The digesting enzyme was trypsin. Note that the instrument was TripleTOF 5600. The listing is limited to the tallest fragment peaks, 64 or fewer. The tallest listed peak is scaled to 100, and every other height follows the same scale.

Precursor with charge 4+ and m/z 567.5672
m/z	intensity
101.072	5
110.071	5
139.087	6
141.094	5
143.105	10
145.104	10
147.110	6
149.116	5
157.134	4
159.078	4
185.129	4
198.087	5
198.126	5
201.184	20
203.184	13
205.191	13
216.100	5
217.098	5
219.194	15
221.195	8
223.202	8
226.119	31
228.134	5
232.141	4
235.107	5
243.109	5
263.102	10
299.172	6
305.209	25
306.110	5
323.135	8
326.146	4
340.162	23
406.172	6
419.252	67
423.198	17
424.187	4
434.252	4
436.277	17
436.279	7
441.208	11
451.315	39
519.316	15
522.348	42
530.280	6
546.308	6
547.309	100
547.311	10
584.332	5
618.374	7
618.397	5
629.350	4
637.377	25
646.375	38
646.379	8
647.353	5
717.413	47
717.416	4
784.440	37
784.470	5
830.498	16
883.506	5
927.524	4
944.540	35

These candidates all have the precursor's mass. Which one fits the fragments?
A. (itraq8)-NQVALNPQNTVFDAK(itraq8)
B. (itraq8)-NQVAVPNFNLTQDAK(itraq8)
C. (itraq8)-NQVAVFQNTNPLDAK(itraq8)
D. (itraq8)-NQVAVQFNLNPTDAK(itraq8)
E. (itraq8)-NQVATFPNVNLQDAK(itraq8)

It's A: (itraq8)-NQVALNPQNTVFDAK(itraq8). Series b and y, matched ions: 11 for A, 7 for B, 7 for C, 8 for D and 7 for E.

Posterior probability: 0.99
Fragment annotation: cleaved tag at 305.21; b1 at 419.25; PQNT internal at 441.21; y1 at 451.32; a2 at 519.32; y2 at 522.35; b2-NH3 at 530.28; b2 at 547.31; b3-NH3 at 629.35; y3 at 637.38; b3 at 646.38; b4 at 717.42; y4 at 784.44; b5 at 830.50; y5 at 883.51; b6-NH3 at 927.52; b6 at 944.54